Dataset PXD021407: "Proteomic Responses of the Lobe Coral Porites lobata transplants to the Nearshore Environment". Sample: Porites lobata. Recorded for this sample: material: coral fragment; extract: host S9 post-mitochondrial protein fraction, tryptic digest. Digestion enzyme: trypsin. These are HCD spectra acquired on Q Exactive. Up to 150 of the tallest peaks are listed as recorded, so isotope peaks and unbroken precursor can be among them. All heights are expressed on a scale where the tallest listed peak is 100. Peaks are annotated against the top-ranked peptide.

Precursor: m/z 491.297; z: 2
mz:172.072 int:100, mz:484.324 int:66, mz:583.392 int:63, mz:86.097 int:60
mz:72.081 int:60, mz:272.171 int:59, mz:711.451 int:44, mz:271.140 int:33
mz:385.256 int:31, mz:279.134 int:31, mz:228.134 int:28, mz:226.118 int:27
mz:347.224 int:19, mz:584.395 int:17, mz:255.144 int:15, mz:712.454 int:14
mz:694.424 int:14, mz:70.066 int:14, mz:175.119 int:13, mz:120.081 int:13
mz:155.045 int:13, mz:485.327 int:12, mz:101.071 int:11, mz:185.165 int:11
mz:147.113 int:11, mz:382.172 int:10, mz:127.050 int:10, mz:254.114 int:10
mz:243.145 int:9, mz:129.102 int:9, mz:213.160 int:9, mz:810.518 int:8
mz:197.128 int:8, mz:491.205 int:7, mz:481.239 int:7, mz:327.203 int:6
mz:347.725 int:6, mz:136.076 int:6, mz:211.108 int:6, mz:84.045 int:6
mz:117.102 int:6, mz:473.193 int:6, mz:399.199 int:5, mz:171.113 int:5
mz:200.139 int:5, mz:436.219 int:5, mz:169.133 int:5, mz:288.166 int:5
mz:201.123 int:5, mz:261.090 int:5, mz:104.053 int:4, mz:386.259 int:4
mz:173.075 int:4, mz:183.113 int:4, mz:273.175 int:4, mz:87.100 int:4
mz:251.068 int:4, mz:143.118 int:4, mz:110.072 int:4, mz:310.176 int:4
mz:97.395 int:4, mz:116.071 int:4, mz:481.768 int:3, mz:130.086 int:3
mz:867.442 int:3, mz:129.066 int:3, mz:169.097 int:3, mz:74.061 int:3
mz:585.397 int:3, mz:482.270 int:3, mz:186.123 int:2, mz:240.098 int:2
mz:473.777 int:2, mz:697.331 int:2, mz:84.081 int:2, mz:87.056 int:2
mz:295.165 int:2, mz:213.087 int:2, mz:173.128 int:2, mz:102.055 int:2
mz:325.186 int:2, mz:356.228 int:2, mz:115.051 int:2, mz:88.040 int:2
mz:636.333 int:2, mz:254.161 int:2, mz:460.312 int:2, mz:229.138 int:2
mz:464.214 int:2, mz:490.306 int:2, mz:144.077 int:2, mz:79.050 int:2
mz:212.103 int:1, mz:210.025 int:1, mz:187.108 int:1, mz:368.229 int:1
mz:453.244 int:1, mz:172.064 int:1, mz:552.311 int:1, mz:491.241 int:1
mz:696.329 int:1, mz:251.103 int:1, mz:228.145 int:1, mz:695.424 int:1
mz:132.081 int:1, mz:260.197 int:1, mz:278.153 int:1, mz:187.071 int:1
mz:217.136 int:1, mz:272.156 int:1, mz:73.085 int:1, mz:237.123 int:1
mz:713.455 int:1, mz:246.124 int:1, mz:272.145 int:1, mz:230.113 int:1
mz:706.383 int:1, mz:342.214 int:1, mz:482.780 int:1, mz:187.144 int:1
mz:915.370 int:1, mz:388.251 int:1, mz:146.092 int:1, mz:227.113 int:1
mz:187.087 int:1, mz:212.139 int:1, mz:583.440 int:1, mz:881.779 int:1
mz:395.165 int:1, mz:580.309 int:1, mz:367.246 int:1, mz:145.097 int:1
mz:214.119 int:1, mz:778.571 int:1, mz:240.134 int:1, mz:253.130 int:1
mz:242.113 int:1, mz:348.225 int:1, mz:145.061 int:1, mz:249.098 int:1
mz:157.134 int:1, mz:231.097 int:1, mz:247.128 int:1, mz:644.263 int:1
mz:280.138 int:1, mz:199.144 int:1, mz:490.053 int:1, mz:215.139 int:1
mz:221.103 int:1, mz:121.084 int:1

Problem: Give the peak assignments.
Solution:
175.119  y1 +R
272.171  y2 +P
385.256  y3 +L
484.324  y4 +V
583.392  y5 +V
711.451  y6 +Q
356.228  y6++
810.518  y7 +V
172.072  b2 +GN
271.140  b3 +V
399.199  b4 +Q
254.161  y2-H2O
255.144  y2-NH3
367.246  y3-H2O
368.229  y3-NH3
694.424  y6-NH3
155.045  b2-NH3
253.130  b3-H2O
254.114  b3-NH3
382.172  b4-NH3
481.239  b5-NH3
580.309  b6-NH3
144.077  a2
243.145  a3
482.780  p-NH3++
185.165  int. VL-CO
186.123  int. NV-CO
199.144  int. VV
200.139  int. VQ-CO
213.160  int. VL
214.119  int. NV
228.134  int. VQ
327.203  int. VQV
70.066  immonium P
72.081  immonium V
84.045  immonium Q-NH3
86.097  immonium L/I
87.056  immonium N
101.071  immonium Q
73.085  immonium V M+1
87.100  immonium L/I M+1
173.075  b2 M+1
229.138  int. VQ M+1
272.145  b3 M+1
273.175  y2 M+1
386.259  y3 M+1
485.327  y4 M+1
584.395  y5 M+1
585.397  y5 M+2
695.424  y6-NH3 M+1
712.454  y6 M+1
713.455  y6 M+2

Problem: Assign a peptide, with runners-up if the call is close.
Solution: GNVQVVLPR (confidence 0.99)

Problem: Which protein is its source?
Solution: E1 ubiquitin-activating enzyme (PLOB_00023557, A0ABN8NMJ7), residues 303 to 311.

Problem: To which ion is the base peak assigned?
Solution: Peak at m/z 172.072, assigned b2: the first 2 residues (GN), charge 1+.